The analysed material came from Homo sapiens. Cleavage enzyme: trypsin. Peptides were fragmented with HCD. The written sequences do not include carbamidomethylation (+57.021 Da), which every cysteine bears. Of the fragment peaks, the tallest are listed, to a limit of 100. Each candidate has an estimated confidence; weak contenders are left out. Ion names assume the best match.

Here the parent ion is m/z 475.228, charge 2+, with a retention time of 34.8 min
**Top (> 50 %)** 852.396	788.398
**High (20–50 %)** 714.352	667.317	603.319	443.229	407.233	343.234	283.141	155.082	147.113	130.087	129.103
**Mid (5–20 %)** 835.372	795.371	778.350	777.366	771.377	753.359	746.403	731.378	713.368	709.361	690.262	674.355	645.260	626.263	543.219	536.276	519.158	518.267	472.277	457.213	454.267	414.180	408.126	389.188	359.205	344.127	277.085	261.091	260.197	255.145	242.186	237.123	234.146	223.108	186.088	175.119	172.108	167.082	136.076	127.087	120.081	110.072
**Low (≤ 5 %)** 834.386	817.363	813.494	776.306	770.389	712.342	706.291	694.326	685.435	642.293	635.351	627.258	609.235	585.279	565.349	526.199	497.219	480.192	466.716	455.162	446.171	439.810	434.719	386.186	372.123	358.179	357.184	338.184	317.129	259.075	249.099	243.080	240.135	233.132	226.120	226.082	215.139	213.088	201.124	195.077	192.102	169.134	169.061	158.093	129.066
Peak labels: y1 147.113; y2 260.197; y3 407.233; y4 536.276; y5 667.317; y6 795.371; y7 852.396; b2 155.082; b3 283.141; b4 414.180; b5 543.219; b6 690.262; y1-H2O 129.103; y1-NH3 130.087; y2-H2O 242.186; y3-CH4SO 343.234; y4-CH4SO 472.277; y4-H2O 518.267; y5-CH4SO 603.319; y6-CH4SO 731.378; y6-H2O 777.366; y6-NH3 778.350; y6-H2O++ 389.188; y7-CH4SO 788.398; y7-H2O 834.386; y7-NH3 835.372; b5-NH3 526.199; b6-CH4SO 626.263; a2 127.087; a3 255.145; a4 386.186; prec-CH4SO++ 443.229; prec-NH3++ 466.716; int(GQM) 317.129; int(MEM(ox)) 408.126; int(GQME) 446.171
Ranking:
  PGQMEM(ox)LK (confidence 99%)
Modified residues: oxidation on M6
Chemical formula: C39H68N10O13S2
Monoisotopic mass: 948.4409 Da
Matched intensity: 67%
Bond coverage: 7 of 7
Residues the ladder does not order: none